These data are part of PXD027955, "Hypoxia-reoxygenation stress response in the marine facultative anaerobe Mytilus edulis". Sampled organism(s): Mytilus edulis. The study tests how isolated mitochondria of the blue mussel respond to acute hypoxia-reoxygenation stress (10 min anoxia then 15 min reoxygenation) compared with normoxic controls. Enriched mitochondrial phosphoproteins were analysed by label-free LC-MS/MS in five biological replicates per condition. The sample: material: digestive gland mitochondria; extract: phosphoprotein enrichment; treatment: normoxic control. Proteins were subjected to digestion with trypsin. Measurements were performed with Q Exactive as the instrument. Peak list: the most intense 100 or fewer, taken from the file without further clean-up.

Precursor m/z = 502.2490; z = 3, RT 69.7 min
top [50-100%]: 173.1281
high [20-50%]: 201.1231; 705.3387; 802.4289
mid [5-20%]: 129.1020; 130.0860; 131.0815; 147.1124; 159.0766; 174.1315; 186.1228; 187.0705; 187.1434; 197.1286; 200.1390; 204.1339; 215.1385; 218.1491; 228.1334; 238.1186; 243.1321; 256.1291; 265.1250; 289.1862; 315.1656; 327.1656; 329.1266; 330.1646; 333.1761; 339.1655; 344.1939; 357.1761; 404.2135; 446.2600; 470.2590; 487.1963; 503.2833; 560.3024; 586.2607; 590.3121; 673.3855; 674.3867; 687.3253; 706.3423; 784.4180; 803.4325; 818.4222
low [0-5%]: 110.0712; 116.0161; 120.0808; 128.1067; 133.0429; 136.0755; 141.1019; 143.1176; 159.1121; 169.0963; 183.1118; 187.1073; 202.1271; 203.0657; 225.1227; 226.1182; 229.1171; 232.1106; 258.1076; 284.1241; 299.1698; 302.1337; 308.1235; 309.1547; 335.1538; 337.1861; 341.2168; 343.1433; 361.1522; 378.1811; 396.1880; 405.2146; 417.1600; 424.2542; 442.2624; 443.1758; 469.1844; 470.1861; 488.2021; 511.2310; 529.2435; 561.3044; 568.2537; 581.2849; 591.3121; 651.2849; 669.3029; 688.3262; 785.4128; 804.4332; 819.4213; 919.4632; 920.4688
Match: TGPAC[+57.0215]VTLDSVDAAK (very high, 99%)
Mods: carbamidomethylation on C5
Chemical formula: C62H105N17O24S
Calculated monoisotopic mass: 1503.7239 Da
Explained intensity: 45%
Bonds covered: 12 of 14
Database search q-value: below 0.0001
Protein match: Protein disulfide-isomerase (MEDL_49254, A0A8S3TYR7)
Precursor neutral mass: 1503.725 Da
Fragment matches:
  129.10 y_1-H2O+
  130.09 y_1-NH3+
  131.08 a_2+
  133.04 Imm-C(cam)
  147.11 y_1+
  159.08 b_2+
  200.14 y_2-H2O+
  201.12 y_2-NH3+
  202.13 y_2-NH3+ 13C
  218.15 y_2+
  226.12 internal-GPA
  228.13 a_3+
  238.12 b_3-H2O+
  256.13 b_3+
  258.11 internal-DAA
  284.12 internal-DSV-H2O
  289.19 y_3+
  299.17 a_4+
  302.13 internal-DSV
  309.15 b_4-H2O+
  327.17 b_4+
  329.13 internal-PAC[+57.0215]
  330.16 internal-TLD
  343.14 internal-C[+57.0215]VT-H2O
  357.18 internal-VDAA
  361.15 internal-C[+57.0215]VT
  404.21 y_4+
  405.21 y_4+ 13C
  417.16 internal-DSVD
  469.18 b_5-H2O+
  487.20 b_5+
  488.20 b_5+ 13C
  529.24 internal-PAC[+57.0215]VT
  568.25 b_6-H2O+
  586.26 b_6+
  590.31 y_6+
  591.31 y_6+ 13C
  669.30 b_7-H2O+
  687.33 y_7-H2O+
  688.33 y_7-H2O+ 13C
  705.34 y_7+
  706.34 y_7+ 13C
  818.42 y_8+
  819.42 y_8+ 13C
  919.46 y_9+
  920.47 y_9+ 13C